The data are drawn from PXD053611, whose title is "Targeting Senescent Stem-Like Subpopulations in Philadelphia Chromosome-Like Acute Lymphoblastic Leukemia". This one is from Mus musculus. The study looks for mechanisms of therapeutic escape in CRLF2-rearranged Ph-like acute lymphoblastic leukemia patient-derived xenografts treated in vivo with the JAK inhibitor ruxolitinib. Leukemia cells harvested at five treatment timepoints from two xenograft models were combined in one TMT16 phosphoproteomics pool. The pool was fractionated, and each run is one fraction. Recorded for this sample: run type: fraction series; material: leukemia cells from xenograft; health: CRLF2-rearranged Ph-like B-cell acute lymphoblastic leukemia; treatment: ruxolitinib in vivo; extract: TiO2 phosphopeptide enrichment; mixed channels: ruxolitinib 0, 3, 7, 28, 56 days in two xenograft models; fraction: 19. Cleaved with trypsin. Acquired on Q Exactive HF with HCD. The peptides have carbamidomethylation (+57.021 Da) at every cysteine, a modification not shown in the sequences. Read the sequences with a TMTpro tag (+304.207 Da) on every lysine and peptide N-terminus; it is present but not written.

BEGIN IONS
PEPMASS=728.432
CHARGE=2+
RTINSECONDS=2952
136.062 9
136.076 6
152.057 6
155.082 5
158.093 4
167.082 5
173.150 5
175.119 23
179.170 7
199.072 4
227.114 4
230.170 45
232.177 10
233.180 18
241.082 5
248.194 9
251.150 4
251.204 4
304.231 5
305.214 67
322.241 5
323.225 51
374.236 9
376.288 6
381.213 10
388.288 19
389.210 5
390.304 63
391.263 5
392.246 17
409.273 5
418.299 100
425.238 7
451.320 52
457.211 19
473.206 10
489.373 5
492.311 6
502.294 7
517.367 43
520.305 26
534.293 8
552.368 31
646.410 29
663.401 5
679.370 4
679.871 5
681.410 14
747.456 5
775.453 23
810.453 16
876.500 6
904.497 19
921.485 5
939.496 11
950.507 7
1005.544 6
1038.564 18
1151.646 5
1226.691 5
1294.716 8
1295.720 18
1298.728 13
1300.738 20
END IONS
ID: IVEEETK - 99%
Mods: only the fixed ones | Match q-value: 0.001 | Source protein: Microfibrillar-associated protein 1A (Mfap1a, C0HKD8) | Protein's organism: Mus musculus | Order not shown by the fragments: none
Ion assignments: 305.214 -> tag ion, 390.304 -> a1, 418.299 -> b1, 451.320 -> y1, 489.373 -> a2, 517.367 -> b2, 552.368 -> y2, 646.410 -> b3, 663.401 -> y3-H2O, 681.410 -> y3, 747.456 -> a4, 775.453 -> b4, 810.453 -> y4, 876.500 -> a5, 904.497 -> b5, 921.485 -> y5-H2O, 939.496 -> y5, 1005.544 -> b6, 1038.564 -> y6